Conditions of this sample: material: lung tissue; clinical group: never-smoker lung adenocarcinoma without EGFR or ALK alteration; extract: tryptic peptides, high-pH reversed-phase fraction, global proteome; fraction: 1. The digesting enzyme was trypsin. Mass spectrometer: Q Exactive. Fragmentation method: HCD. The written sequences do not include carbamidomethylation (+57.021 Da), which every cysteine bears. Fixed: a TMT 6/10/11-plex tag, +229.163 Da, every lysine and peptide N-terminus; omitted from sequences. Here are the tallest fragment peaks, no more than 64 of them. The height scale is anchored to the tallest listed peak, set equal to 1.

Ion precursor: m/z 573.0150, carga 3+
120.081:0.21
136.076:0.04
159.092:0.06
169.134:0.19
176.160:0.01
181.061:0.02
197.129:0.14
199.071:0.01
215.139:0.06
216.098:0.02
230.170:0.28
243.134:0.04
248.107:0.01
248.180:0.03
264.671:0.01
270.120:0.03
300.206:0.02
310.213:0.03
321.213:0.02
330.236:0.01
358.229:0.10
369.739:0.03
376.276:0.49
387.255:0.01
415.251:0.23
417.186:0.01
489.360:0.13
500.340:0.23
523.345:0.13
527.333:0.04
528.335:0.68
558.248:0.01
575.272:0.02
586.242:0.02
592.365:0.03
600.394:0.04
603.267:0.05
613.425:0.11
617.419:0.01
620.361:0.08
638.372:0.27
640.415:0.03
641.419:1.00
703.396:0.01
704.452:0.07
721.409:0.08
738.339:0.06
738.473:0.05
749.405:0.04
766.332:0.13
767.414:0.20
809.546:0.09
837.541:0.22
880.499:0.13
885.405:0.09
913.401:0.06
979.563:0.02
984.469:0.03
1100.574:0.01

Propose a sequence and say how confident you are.
1. QGLLPVLES(+27.99)FK [probable, 90%]

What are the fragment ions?
imm. F 120.081, internal-PV-CO 169.134, internal-PV 197.129, internal-LE-CO 215.139, whole tag 230.170, internal-LE 243.134, internal-LPV 310.213, a1 330.236, b1 358.229, y1 376.276, a2 387.255, b2 415.251, a3 500.340, y2 523.345, b3 528.335, a4 613.425, y3-H2O 620.361, y3 638.372, b4 641.419, b5 738.473, y4-H2O 749.405, y4 767.414, a6 809.546, b6 837.541, y5 880.499, y6 979.563

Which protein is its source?
Apolipoprotein A-I (APOA1, P02647), residues 240 to 250.

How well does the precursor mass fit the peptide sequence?
theoretical_mz=573.0149; error=+0.2 ppm.

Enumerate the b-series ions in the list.
b1, b2, b3, b4, b5 and b6.

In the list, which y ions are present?
y1, y2, y3, y4, y5 and y6.